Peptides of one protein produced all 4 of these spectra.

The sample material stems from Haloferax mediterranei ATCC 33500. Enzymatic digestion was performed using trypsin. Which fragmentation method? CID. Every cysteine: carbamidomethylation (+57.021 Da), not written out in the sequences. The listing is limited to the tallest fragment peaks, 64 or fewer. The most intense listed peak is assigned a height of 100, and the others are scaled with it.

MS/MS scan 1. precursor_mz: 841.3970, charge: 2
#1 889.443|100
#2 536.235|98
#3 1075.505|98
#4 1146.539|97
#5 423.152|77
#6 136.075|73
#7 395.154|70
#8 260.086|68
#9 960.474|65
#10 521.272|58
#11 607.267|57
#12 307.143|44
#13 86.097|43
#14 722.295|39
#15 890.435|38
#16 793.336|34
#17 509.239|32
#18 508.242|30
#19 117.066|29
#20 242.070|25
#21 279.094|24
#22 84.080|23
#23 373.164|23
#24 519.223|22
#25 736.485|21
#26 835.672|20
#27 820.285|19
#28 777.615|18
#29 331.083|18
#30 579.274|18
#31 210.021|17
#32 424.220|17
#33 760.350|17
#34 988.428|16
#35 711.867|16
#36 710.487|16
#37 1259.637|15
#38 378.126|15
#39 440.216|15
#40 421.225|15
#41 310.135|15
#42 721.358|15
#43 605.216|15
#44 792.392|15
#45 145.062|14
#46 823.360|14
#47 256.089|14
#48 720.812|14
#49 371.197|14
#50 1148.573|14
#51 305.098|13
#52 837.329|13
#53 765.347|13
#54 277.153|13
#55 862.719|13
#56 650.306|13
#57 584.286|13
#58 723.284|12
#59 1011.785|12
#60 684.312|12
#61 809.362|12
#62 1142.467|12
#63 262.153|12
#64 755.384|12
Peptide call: GSDYLADAPAAETLCK (confidence 0.99)
Annotation: 84.080 is Imm-K-NH3, 86.097 is Imm-L/I, 117.066 is a2, 136.075 is Imm-Y, 145.062 is b2, 260.086 is b3, 277.153 is int(YL), 279.094 is int(DY), 307.143 is y2, 395.154 is a4, 423.152 is b4, 508.242 is a5, 521.272 is y4, 536.235 is b5, 579.274 is a6, 607.267 is b6, 650.306 is y5, 721.358 is y6, 722.295 is b7, 760.350 is y14-H2O²⁺, 792.392 is y7, 793.336 is b8, 889.443 is y8, 960.474 is y9, 1075.505 is y10, 1146.539 is y11, 1259.637 is y12

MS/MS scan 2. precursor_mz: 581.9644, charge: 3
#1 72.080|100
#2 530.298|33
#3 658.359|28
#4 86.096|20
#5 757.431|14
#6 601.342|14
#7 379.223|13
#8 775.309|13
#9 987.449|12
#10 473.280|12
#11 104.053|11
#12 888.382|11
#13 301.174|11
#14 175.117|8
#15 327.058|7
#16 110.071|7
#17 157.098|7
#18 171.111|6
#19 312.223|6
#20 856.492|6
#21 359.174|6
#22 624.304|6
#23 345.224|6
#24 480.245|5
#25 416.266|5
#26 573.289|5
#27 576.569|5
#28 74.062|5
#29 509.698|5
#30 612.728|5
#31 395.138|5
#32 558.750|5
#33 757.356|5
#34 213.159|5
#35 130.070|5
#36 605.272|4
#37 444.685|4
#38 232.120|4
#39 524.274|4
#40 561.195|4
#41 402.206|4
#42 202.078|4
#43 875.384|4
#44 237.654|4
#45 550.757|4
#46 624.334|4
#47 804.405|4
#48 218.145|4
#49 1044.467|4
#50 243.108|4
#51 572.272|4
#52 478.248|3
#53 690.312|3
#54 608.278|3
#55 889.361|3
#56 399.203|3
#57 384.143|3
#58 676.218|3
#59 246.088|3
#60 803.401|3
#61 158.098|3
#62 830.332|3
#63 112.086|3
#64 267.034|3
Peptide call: MYEHDVIVVGAGGAGLR (confidence 0.99)
Annotation: 72.080 is Imm-V, 86.096 is Imm-L/I, 104.053 is Imm-M, 110.071 is Imm-H, 112.086 is Imm-R-NH3, 171.111 is int(GL), 175.117 is y1, 213.159 is int(VI), 243.108 is int(GAGG), 301.174 is y7²⁺, 345.224 is y3, 379.223 is y9²⁺, 416.266 is y4, 473.280 is y5, 530.298 is y6, 572.272 is b10²⁺, 601.342 is y7, 658.359 is y8, 757.431 is y9, 775.309 is b6, 856.492 is y10, 888.382 is b7, 987.449 is b8

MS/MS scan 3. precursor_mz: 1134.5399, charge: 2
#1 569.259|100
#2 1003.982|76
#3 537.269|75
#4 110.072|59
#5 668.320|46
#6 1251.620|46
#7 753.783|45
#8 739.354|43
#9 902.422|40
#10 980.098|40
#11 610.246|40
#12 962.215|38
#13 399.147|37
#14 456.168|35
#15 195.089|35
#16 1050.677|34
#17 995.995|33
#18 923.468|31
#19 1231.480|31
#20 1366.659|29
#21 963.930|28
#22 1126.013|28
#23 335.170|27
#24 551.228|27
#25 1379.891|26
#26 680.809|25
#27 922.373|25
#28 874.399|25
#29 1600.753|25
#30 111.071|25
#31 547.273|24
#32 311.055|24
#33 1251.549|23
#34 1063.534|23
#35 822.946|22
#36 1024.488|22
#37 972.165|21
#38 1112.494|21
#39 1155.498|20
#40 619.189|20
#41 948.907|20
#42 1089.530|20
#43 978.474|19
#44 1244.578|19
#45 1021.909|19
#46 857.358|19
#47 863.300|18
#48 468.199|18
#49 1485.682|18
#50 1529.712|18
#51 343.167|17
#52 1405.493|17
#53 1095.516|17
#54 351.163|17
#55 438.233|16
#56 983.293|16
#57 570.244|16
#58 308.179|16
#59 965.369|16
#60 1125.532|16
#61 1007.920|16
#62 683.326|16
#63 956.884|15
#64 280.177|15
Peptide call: TCHGIVAYDVQTGTVEGFSAR (confidence 0.99)
Annotation: 110.072 is Imm-H, 195.089 is int(HG), 399.147 is b3, 456.168 is b4, 468.199 is int(CHGI), 537.269 is y5, 551.228 is b5-H2O, 569.259 is b5, 668.320 is b6, 739.354 is b7, 902.422 is b8, 923.468 is y9, 1003.982 is y19²⁺, 1024.488 is y10, 1125.532 is prec-H2O²⁺, 1126.013 is prec-NH3²⁺, 1244.578 is b11, 1251.620 is y12, 1366.659 is y13, 1485.682 is b14-H2O, 1529.712 is y14, 1600.753 is y15

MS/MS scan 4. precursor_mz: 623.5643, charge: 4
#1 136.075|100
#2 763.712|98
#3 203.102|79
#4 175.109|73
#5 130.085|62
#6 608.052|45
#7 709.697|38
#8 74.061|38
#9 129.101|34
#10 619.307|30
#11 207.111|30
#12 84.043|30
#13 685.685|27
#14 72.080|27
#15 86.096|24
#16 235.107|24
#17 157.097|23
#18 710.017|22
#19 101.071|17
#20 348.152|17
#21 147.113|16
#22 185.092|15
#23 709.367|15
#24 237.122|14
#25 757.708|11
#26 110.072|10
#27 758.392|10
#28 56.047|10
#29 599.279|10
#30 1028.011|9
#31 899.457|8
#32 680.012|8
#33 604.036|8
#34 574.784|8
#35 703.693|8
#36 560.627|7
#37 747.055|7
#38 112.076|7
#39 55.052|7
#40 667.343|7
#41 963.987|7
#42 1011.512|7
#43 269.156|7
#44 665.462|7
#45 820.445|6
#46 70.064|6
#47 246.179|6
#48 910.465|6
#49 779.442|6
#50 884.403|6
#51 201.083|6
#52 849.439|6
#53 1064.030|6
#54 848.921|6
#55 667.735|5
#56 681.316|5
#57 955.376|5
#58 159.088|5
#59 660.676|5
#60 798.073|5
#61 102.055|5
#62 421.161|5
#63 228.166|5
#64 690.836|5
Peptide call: TTYAGAETGHQLLHTMYEQLVK (confidence 0.99)
Annotation: 72.080 is Imm-V, 74.061 is y1²⁺, 84.043 is Imm-E-H2O, 86.096 is Imm-L/I, 101.071 is Imm-Q, 102.055 is Imm-E, 110.072 is Imm-H, 129.101 is y1-H2O, 130.085 is y1-NH3, 136.075 is Imm-Y, 147.113 is y1, 175.109 is a2, 185.092 is b2-H2O, 203.102 is b2, 207.111 is int(YA-CO), 235.107 is int(YA), 246.179 is y2, 348.152 is b3-H2O, 574.784 is y9²⁺, 619.307 is prec-NH3⁴⁺, 685.685 is y18³⁺, 709.367 is y19³⁺, 763.712 is y20³⁺, 779.442 is y6, 820.445 is y13²⁺, 899.457 is y15²⁺, 910.465 is y7, 963.987 is y16²⁺, 1011.512 is y8, 1028.011 is y18²⁺

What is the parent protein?
succinate dehydrogenase (sdhA, I3R8D5).

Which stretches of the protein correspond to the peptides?
MYEHDVIVVGAGGAGLR (1-17), GSDYLADAPAAETLCK (69-84), TTYAGAETGHQLLHTMYEQLVK (121-142), TCHGIVAYDVQTGTVEGFSAR (168-188).

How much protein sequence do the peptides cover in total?
Coverage = 76/615 residues = 12%.